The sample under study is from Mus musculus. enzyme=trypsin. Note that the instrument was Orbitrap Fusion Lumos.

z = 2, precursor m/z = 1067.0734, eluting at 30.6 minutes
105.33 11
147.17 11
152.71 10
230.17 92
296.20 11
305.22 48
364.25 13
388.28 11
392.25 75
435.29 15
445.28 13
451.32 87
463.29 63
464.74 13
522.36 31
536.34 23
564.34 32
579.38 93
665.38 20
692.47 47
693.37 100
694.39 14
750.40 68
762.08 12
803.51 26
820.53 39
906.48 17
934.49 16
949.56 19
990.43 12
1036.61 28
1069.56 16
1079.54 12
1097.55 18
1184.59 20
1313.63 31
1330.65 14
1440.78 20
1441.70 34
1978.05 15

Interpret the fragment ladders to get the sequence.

The precursor m/z of 1067.0734 at charge 2+ translates to a neutral mass of 2132.132 Da.

Reading from the C-terminal end, the y series starts at water plus a proton (19.018):
y1 451.32: +432.30 = K(+304.21)
y2 522.36: +71.04 = A
y3 579.38: +57.02 = G
y4 692.47: +113.09 = L/I
y5 820.53: +128.06 = Q
y6 949.56: +129.03 = E
y7 1036.61: +87.05 = S
y? 1440.78: +404.17 = a stretch that the mass alone does not identify
Last y ion to MH+: 692.36 = a stretch that the mass alone does not identify

b ions read from the N-terminal end; the starting point is a proton (1.007):
b1 392.25: +391.24 = S with the terminal +304.21
b2 463.29: +71.04 = A
b3 564.34: +101.05 = T
b4 693.37: +129.03 = E
b5 750.40: +57.03 = G
b7 934.49: +184.09 = perhaps P + S (order unknown)
b8 1097.55: +163.06 = Y
b9 1184.59: +87.04 = S
b10 1313.63: +129.04 = E
b11 1441.70: +128.07 = Q

These steps get as far as (+304.21)-SATEG(184.09 Da)YSEQLGAK(+304.21), leaving the gaps open. Each L may be isoleucine.

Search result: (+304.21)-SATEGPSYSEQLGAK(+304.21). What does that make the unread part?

- PS: calculated 184.085, observed 184.09
Peptide mass: 2132.125 Da (calculated).

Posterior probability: 0.99
Annotation: 305.22 tag ion, 364.25 a1, 392.25 b1, 435.29 a2, 445.28 b2-H2O, 451.32 y1, 463.29 b2, 522.36 y2, 536.34 a3, 564.34 b3, 579.38 y3, 665.38 a4, 692.47 y4, 693.37 b4, 750.40 b5, 803.51 y5-NH3, 820.53 y5, 934.49 b7, 949.56 y6, 1036.61 y7, 1069.56 a8, 1079.54 b8-H2O, 1097.55 b8, 1184.59 b9, 1313.63 b10, 1440.78 y11, 1441.70 b11